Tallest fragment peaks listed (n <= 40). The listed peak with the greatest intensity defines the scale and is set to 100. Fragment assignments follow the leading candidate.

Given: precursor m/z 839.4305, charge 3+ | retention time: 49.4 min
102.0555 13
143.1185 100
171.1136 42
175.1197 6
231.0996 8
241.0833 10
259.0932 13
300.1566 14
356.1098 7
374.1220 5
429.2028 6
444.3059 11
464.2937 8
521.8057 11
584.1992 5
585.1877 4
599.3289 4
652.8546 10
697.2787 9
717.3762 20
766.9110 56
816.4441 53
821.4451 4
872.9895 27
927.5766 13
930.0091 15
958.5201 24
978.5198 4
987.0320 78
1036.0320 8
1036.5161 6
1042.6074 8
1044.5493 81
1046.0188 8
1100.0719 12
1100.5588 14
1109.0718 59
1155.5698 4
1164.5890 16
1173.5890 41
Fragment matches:
175.1197 → y_1 +R
444.3059 → y_3 +RI
927.5766 → y_8
464.2937 → y_8(2+)
1042.6074 → y_9 +D
521.8057 → y_9(2+)
652.8546 → y_11(2+) +FD
717.3762 → y_12(2+) +E
766.9110 → y_13(2+) +V
816.4441 → y_14(2+) +V
872.9895 → y_15(2+) +L
930.0091 → y_16(2+) +N
958.5201 → y_17(2+) +G
987.0320 → y_18(2+) +G
1044.5493 → y_19(2+) +D
1109.0718 → y_20(2+) +E
1173.5890 → y_21(2+) +E
171.1136 → b_2 +GI
300.1566 → b_3 +E
429.2028 → b_4 +E
599.3289 → y_5-NH3
978.5198 → y_18-NH3(2+)
1036.0320 → y_19-NH3(2+)
1100.5588 → y_20-NH3(2+)
1164.5890 → y_21-H2O(2+)
143.1185 → a_2
231.0996 → int EE-CO
241.0833 → int EE-H2O
259.0932 → int EE
356.1098 → int EED-H2O
374.1220 → int EED
102.0555 → imm E
Shortlist: {"GIEEDGGNLVVEFDDVLVGDRIR": "99%"}
Modifications: none
Elemental formula: C108H174N30O39
Theoretical neutral mass: 2515.2554 Da
Intensity explained: 94%
Backbone bonds with an ion: 15 of 22
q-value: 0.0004
Order not shown by the fragments: G1-I2, F13-D14, V16-D20, R21-I22

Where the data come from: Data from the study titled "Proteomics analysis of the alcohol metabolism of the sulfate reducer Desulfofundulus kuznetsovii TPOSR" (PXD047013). Sample origin: Desulfofundulus sp. TPOSR. Sample conditions: strain: TPOSR (DSM 110707); genome: GCF_011393055.1; material: cells; time: mid-exponential phase. Peptides were produced with trypsin as the protease. The spectra come from Orbitrap Exploris 480, and fragmentation was by HCD.